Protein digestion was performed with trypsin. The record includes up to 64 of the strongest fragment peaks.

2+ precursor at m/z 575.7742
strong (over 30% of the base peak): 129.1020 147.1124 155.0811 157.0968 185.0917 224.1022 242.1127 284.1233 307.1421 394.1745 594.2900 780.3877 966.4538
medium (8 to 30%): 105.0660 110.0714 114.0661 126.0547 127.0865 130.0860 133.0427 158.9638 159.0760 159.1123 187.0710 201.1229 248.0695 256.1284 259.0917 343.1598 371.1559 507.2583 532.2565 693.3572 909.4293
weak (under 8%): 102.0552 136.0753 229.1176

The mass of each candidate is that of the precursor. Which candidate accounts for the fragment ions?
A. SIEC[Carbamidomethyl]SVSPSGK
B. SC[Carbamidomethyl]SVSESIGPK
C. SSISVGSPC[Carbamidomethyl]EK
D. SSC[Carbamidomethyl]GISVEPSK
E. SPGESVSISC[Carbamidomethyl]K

Candidate E: SPGESVSISC[Carbamidomethyl]K. Match counts for b and y ions: 3 for A, 3 for B, 2 for C, 2 for D and 13 for E.

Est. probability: 0.99
Fragment matches: {"Imm-E": 102.06, "int. PG-CO": 127.09, "y(1)-H2O": 129.10, "y(1)-NH3": 130.09, "Imm-C(cam)": 133.04, "y(1)": 147.11, "int. PG": 155.08, "a(2)": 157.10, "int. GE-CO": 159.08, "b(2)": 185.09, "int. GE": 187.07, "int. SI": 201.12, "b(3)-H2O": 224.10, "b(3)": 242.11, "int. SC[Carbamidomethyl]": 248.07, "int. PGE": 284.12, "y(2)": 307.14, "a(4)": 343.16, "b(4)": 371.16, "y(3)": 394.17, "y(4)": 507.26, "y(10)^2": 532.26, "y(5)": 594.29, "y(6)": 693.36, "y(7)": 780.39, "y(8)": 909.43, "y(9)": 966.45}